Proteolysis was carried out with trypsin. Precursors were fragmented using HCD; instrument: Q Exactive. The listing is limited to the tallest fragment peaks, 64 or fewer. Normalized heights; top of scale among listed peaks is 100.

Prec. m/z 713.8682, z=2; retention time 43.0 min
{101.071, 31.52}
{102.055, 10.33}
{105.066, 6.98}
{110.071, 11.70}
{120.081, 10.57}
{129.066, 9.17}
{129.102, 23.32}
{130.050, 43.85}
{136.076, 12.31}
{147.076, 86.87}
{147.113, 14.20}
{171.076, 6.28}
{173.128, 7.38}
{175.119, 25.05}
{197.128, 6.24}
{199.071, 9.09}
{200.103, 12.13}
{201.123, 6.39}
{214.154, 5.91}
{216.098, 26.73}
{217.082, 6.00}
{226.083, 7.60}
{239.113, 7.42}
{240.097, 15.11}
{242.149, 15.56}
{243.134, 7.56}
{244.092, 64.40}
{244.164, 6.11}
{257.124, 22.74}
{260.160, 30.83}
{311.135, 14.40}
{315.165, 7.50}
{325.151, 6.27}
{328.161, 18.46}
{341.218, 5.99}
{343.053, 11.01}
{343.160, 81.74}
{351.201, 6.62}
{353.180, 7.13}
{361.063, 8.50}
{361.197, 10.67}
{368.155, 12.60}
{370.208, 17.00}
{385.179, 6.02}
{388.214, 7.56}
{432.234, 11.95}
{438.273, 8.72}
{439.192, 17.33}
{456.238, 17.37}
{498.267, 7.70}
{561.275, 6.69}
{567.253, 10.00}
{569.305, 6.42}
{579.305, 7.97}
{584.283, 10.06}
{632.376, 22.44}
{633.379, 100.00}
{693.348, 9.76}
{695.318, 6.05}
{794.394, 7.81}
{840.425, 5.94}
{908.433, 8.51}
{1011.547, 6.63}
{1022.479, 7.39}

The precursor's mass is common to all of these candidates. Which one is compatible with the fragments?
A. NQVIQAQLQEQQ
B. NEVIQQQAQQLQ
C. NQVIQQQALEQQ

B, sequence NEVIQQQAQQLQ. Per candidate, the matched b and y ions number 1 for A, 6 for B and 1 for C.

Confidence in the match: secure, 99%
Annotation: Q immonium = 101.071, E immonium = 102.055, y1-H2O = 129.066, y1-NH3 = 130.050, y1 = 147.076, a2 = 216.098, b2-H2O = 226.083, y2-H2O = 242.149, y2-NH3 = 243.134, b2 = 244.092, y2 = 260.160, a3 = 315.165, b3-H2O = 325.151, QQA internal = 328.161, VIQ internal = 341.218, b3 = 343.160, y3-H2O = 370.208, QQQ internal = 385.179, y3 = 388.214, y4-H2O = 498.267, b7 = 840.425, b9-NH3 = 1022.479